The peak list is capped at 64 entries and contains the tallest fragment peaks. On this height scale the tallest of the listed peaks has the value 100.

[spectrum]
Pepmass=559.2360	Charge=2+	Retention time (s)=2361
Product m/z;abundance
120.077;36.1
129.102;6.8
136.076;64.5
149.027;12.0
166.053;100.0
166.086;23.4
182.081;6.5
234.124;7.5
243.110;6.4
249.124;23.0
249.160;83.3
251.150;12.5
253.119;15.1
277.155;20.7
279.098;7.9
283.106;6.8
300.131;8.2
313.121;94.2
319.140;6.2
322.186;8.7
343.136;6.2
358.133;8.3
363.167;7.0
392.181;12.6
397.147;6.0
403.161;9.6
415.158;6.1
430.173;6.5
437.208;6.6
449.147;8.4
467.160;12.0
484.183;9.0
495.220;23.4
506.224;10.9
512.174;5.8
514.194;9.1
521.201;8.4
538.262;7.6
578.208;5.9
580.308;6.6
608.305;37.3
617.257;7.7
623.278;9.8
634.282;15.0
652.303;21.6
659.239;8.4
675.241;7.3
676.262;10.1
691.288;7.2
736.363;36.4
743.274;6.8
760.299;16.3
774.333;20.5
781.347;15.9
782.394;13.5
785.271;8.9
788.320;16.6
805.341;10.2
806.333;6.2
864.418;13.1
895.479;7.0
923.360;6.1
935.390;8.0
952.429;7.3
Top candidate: IYDNQGNFM(ox)
Chance of being right: 0.99
PTMs: oxidation on M9; Molecular formula: C48H68N12O17S; Mass error: +2.5 ppm; Matched intensity: 52%; Bond coverage: 6 of 8; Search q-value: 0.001; From protein: WD repeat-containing protein 35 (WDR35, Q9P2L0); Order not shown by the fragments: I1-Y2, G6-N7
Interpreted peaks: {"166.053": "y1", "313.121": "y2", "249.160": "a2", "136.076": "imm Y", "249.124": "y2-CH4SO", "277.155": "b2", "788.320": "b7-NH3", "634.282": "b5", "392.181": "b3", "467.160": "y4-NH3", "506.224": "b4", "805.341": "b7", "484.183": "y4", "521.201": "internal YDNQ", "358.133": "internal DNQ", "300.131": "internal NQG", "935.390": "b8-NH3", "279.098": "internal YD", "617.257": "b5-NH3", "363.167": "y3-CH4SO", "243.110": "internal NQ", "319.140": "internal GNF", "415.158": "internal DNQG"}

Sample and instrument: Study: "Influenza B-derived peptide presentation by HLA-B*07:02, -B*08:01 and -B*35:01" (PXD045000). Source species: Homo sapiens. Experimental condition: strain: C1R.B*35:01; material: B-lymphoblastoid cells; genotype: transfected with HLA-B*35:01; treatment: uninfected; extract: HLA class I peptides immunopurified with W6/32 antibody; fraction: pool 6. Digestion: none; peptides measured without protease treatment. The mass spectrometer used for acquisition was Q Exactive.